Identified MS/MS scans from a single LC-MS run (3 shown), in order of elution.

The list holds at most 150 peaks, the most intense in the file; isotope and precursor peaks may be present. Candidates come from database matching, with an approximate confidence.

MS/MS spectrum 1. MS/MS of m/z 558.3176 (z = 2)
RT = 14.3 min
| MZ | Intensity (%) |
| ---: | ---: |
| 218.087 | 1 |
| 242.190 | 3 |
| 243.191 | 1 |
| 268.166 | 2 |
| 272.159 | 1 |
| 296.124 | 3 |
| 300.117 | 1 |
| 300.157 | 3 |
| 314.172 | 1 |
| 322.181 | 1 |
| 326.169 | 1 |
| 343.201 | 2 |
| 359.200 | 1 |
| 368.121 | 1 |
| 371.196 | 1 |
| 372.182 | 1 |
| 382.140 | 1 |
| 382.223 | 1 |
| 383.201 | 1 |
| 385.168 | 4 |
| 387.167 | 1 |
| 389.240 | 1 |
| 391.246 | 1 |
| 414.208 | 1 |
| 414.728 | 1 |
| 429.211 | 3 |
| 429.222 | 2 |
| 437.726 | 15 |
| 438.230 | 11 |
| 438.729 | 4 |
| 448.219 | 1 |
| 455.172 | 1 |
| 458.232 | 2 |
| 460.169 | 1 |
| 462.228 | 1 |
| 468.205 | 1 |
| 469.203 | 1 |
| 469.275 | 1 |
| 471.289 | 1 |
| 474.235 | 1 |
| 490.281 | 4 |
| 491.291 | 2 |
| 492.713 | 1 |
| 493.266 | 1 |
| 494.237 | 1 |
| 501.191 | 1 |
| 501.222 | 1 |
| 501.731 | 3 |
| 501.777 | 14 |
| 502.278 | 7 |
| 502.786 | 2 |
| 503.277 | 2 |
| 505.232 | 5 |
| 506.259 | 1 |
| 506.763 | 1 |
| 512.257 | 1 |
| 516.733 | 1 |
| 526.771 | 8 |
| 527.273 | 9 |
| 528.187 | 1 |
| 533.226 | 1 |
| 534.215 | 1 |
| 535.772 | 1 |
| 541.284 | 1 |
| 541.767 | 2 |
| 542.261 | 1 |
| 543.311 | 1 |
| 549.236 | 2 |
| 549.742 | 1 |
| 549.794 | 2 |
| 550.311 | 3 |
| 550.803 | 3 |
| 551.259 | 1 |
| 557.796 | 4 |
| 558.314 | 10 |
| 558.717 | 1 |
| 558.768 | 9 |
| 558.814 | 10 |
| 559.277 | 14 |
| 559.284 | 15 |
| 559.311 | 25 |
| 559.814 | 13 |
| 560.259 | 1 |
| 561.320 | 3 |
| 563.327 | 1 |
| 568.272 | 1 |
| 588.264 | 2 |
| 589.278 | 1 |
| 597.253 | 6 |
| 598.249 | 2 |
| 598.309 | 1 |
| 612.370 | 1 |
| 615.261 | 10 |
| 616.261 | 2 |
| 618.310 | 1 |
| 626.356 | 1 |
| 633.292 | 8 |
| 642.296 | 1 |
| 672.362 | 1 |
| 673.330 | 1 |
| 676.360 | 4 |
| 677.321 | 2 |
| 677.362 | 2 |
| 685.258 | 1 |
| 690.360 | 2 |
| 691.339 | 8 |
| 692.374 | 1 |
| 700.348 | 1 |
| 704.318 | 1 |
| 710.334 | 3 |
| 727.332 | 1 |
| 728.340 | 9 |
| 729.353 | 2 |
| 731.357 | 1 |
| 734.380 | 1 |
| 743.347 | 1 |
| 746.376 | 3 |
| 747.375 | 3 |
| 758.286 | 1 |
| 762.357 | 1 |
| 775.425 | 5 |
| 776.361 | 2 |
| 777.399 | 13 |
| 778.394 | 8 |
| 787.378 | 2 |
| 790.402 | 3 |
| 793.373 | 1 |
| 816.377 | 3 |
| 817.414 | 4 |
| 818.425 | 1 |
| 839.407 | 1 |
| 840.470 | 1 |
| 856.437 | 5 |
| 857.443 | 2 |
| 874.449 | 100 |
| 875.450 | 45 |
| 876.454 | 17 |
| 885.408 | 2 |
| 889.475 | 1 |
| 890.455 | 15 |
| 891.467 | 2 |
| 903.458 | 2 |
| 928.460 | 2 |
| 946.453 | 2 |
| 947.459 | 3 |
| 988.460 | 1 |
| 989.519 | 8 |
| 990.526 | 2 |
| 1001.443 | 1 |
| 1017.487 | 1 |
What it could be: {"IKPTDATELK": "99%"}
Backbone bonds with an ion: 8 of 9
Fragment assignments:
ion	m/z
y8	874.45
y8+i	875.45
y8+2i	876.45
y8²⁺	437.73
y9²⁺	501.78
y7	777.40
y8²⁺+i	438.23
internal-PTDATE	615.26
y9²⁺+i	502.28
b8	856.44
y6	676.36
y4	490.28
y8²⁺+2i	438.73
y5	561.32
b2	242.19
y8-NH3²⁺	429.21
internal-PTDATE+i	616.26
y6+i	677.36
b8+i	857.44
y5-H2O	543.31
y3	389.24
b8-NH3	839.41
y9-NH3²⁺	493.27
b6	626.36
b2+i	243.19
y5-H2O²⁺	272.16

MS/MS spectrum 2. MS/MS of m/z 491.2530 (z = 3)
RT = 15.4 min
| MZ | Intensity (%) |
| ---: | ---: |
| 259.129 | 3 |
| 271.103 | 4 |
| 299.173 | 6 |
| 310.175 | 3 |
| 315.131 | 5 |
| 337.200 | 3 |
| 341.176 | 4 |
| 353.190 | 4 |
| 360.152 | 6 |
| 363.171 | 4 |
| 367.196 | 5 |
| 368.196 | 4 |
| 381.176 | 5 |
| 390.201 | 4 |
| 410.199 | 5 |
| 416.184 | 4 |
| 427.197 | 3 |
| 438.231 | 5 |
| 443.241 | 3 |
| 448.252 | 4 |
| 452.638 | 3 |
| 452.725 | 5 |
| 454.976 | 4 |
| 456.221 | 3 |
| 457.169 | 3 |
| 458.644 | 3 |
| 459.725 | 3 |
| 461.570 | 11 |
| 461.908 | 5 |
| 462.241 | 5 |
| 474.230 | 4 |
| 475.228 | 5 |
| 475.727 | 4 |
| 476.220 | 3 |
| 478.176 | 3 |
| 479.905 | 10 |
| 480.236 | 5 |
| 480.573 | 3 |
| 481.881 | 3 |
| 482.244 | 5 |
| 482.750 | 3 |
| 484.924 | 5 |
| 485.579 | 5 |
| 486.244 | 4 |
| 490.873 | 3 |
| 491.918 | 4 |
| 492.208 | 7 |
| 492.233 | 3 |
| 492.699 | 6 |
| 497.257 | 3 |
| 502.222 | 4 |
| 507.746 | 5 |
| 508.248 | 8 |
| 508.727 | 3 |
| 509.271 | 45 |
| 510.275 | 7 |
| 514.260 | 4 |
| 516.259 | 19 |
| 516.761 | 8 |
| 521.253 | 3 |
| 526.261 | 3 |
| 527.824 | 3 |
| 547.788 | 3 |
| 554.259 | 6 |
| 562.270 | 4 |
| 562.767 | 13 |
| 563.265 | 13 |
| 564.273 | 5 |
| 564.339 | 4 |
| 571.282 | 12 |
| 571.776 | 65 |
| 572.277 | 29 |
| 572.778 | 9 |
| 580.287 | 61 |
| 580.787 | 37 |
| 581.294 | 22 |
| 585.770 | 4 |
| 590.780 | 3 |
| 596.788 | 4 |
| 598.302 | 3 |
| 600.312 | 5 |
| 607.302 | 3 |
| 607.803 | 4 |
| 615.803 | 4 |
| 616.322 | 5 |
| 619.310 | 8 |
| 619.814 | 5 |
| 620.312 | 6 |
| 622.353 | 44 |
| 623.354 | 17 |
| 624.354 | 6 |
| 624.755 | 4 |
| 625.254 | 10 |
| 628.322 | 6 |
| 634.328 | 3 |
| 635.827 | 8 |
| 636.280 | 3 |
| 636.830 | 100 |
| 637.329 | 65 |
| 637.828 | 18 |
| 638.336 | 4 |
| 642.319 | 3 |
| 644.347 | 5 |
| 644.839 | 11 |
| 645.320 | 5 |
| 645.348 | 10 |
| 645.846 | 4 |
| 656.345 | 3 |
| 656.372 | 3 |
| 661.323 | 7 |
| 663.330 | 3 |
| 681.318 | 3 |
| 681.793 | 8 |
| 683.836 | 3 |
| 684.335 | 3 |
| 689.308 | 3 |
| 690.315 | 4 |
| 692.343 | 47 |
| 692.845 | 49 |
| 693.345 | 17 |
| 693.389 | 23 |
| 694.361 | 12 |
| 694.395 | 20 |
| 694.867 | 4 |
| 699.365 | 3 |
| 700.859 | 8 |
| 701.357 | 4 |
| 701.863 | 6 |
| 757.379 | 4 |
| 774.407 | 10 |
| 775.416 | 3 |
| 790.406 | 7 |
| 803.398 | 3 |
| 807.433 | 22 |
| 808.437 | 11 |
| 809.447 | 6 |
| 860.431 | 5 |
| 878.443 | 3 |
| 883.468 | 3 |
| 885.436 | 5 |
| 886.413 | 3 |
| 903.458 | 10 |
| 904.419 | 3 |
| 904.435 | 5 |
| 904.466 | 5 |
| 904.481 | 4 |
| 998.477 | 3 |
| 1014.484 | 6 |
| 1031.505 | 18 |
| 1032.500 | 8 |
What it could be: {"AQIQQEIRDNEK": "99%"}
Backbone bonds with an ion: 9 of 11
Fragment assignments:
ion	m/z
y10²⁺	636.83
y10²⁺+i	637.33
y9-NH3²⁺	571.78
y9²⁺	580.29
y11-NH3²⁺+i	692.85
y11-NH3²⁺	692.34
y9²⁺+i	580.79
y9-NH3²⁺+i	572.28
y9²⁺+2i	581.29
y8²⁺	516.26
y10²⁺+2i	637.83
y8	1031.51
y11-NH3²⁺+2i	693.35
y9-H2O²⁺	571.28
y7	903.46
y6	774.41
y9-NH3²⁺+2i	572.78
y8²⁺+i	516.76
y11²⁺	700.86
y8+i	1032.50
y5	661.32
y10-NH3²⁺	628.32
y11²⁺+2i	701.86
y8-NH3	1014.48
y7+i	904.47
y7-H2O	885.44
precursor-NH3³⁺	485.58
y8-NH3²⁺	507.75
y6-NH3	757.38
internal-EIRD	514.26
y3	390.20
y11²⁺+i	701.36
y2-NH3	259.13
y6+i	775.42
y7-NH3	886.41
b6-NH3	681.32
b11²⁺	663.33

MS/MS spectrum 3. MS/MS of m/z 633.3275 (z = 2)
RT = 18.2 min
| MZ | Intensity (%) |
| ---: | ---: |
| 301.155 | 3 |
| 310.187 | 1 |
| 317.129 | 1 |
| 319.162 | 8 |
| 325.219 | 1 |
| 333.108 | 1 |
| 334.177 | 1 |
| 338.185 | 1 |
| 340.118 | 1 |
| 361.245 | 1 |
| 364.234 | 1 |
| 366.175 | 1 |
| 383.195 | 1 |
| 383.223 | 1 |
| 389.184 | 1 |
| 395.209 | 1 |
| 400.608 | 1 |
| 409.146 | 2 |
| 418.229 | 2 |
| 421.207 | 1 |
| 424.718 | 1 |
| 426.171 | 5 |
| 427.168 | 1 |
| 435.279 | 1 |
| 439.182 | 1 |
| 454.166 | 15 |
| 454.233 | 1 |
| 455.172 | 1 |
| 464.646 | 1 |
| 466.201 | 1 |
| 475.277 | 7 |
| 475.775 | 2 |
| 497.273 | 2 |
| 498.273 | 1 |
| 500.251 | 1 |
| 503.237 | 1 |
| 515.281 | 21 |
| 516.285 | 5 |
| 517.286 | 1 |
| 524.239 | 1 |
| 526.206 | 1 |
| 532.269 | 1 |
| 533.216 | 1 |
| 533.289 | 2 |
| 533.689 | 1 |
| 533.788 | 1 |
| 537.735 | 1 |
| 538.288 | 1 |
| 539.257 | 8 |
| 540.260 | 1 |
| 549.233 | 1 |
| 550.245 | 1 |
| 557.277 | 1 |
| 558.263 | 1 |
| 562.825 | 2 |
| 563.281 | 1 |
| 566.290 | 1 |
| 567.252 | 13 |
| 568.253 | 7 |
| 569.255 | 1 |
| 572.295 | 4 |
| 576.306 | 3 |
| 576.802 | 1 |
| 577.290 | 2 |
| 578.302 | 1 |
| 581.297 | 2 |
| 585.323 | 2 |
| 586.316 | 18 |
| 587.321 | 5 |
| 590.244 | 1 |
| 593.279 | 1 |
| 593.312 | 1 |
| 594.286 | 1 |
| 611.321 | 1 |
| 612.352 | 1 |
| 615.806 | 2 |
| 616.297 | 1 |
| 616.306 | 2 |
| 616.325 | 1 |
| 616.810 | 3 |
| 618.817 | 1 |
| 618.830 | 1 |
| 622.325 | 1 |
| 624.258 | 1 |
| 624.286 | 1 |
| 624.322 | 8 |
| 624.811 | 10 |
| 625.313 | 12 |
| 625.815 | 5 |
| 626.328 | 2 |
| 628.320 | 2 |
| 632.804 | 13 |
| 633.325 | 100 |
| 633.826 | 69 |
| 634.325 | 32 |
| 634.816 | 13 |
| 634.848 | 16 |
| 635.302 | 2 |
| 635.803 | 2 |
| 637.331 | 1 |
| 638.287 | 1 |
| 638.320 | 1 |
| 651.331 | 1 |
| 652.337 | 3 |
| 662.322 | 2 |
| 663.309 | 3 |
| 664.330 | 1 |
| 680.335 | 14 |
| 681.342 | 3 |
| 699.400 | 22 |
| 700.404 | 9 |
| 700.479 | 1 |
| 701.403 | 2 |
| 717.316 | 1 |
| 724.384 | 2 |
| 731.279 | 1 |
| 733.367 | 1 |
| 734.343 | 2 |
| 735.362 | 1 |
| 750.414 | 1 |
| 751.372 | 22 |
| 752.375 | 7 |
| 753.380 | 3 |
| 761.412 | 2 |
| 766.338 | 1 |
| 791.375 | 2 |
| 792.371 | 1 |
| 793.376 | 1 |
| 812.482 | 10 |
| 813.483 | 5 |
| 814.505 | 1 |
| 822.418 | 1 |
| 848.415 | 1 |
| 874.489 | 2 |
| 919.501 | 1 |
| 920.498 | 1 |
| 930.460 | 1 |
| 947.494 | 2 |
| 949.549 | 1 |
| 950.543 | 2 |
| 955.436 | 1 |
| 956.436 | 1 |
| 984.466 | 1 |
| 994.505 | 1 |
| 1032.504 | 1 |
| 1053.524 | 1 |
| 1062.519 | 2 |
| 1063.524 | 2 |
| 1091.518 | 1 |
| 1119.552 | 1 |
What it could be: {"NSDHILAPVDGK": "99%"}
Backbone bonds with an ion: 10 of 11
Fragment assignments:
ion	m/z
precursor²⁺	633.33
precursor²⁺+i	633.83
precursor²⁺+2i	634.33
b7	751.37
y7	699.40
y5	515.28
y6	586.32
b4	454.17
b6	680.34
b5	567.25
precursor-NH3²⁺+i	625.31
y8	812.48
precursor-NH3²⁺	624.81
y7+i	700.40
y3	319.16
precursor-H2O²⁺	624.32
a5	539.26
y9²⁺	475.28
b7+i	752.38
b5+i	568.25
a4	426.17
y5+i	516.29
precursor-NH3²⁺+2i	625.82
y6+i	587.32
y8+i	813.48
a6	652.34
y11²⁺	576.31
b6+i	681.34
y3-H2O	301.16
b7+2i	753.38
b6-NH3	663.31
y9²⁺+i	475.78
b9	947.49
b10	1062.52
y4	418.23
y5-H2O	497.27
b7-NH3	734.34
b10+i	1063.52
y7+2i	701.40
b6-H2O	662.32
y9	949.55
internal-DHI	366.18
b4+i	455.17
b7-H2O	733.37
a5+i	540.26
y5+2i	517.29
b8²⁺	424.72
y5-H2O+i	498.27
b11	1119.55
b8	848.42
a9+i	920.50
a9	919.50
internal-HIL	364.23
b5-H2O	549.23
b9-NH3	930.46
b5+2i	569.26

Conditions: The material is from Flavobacterium sp. F52. Sample details: material: whole cells; medium: minimal A medium with glucose. Digestion of the proteins employed trypsin. Which instrument? Orbitrap Fusion.